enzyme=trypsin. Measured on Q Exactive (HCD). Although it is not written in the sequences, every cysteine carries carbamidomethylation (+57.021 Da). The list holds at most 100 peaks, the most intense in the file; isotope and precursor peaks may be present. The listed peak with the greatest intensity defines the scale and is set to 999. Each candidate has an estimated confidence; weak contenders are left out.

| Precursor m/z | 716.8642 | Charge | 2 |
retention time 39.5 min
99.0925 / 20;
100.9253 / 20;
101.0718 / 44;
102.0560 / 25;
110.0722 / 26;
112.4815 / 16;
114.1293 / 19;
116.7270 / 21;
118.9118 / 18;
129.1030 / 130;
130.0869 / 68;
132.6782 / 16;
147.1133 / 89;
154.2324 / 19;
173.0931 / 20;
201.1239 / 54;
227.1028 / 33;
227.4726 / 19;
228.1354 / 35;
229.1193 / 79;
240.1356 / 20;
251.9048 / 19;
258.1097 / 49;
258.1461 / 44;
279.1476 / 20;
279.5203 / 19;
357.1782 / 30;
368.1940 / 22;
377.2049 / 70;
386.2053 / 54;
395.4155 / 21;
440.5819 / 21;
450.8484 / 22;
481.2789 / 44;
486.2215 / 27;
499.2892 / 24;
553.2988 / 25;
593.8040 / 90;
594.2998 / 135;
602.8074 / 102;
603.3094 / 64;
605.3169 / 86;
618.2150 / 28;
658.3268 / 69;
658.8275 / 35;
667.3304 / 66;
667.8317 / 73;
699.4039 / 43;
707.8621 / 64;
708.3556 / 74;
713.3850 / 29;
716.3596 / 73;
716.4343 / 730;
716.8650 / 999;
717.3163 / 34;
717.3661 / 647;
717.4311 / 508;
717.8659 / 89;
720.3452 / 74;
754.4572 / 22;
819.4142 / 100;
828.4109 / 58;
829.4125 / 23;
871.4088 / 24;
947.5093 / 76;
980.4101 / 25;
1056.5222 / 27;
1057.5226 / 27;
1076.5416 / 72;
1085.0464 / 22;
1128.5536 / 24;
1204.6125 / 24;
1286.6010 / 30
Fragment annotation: y_1 +K (147.1133), y_3 +TE (377.2049), y_5 +LD (605.3169), y_6 +D (720.3452), y_7 +V (819.4142), y_8 +K (947.5093), y_9 +E (1076.5416), y_10 +Q (1204.6125), y_10++ (602.8074), y_11++ +E (667.3304), b_2 +VE (229.1193), b_3 +Q (357.1782), b_4 +E (486.2215), b_6 +KV (713.3850), b_7 +D (828.4109), b_9 +LD (1056.5222), y_1-H2O (129.1030), y_1-NH3 (130.0869), y_2-H2O (258.1461), y_10-H2O++ (593.8040), y_10-NH3++ (594.2998), y_11-H2O++ (658.3268), a_2 (201.1239), p-H2O++ (707.8621), p-NH3++ (708.3556), p++ (716.8650), int. EQ (258.1097), int. QEK-H2O (368.1940), int. QEK (386.2053), immonium Q (101.0718), immonium E (102.0560), y_10++ 13C (603.3094), y_11-H2O++ 13C (658.8275), y_11++ 13C (667.8317), p++ 13C (717.3661), p++ 13C2 (717.8659), b_7 13C (829.4125), b_9 13C (1057.5226)
Sequence: VEQEKVDLDTEK (confident)
PTMs: none; Theoretical neutral mass: 1431.7093 Da; Precursor mass error: +3.2 ppm; Matched intensity: 65%; Order not shown by the fragments: L8-D9, T10-E11